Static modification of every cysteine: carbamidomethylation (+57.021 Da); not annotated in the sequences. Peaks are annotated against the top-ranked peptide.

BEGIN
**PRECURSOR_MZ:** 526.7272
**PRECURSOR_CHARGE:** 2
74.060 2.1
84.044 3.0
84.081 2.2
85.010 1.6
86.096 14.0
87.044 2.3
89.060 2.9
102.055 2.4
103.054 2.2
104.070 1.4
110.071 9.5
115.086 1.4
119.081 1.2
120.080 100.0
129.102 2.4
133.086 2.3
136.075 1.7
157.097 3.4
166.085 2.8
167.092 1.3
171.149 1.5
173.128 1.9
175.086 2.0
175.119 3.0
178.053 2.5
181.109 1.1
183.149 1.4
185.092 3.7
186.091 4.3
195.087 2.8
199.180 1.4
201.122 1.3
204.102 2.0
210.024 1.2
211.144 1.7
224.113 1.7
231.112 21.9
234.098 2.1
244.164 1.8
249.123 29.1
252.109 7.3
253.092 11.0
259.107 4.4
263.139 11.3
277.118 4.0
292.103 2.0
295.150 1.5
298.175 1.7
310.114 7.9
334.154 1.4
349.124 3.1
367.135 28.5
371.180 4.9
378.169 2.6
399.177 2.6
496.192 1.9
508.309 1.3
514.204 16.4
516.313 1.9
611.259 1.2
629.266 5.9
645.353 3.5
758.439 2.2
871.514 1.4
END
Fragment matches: 166.085: y1 +F, 263.139: y2 +P, 378.169: y3 +D, 629.266: y6 +GGH, 277.118: b2 +EF, 611.259: y6-H2O, 259.107: b2-H2O, 102.055: a1, 249.123: a2, 167.092: int(GH-CO), 195.087: int(GH), 252.109: int(GGH), 253.092: int(HD), 310.114: int(GHD), 367.135: int(GGHD), 399.177: int(FGGH), 84.044: imm(E-H2O), 110.071: imm(H), 120.080: imm(F)
Call: EFFGGHDPF - tentative

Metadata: This sample is of Mus musculus origin. Experimental condition: strain: C57BL/6J; material: testis; time: 8 weeks of age; extract: calmodulin immunoprecipitation eluate. The digest was prepared with trypsin. The data come from Q Exactive HF. Multiply charged fragments may be listed at their singly charged m/z, since the data were charge-deconvoluted.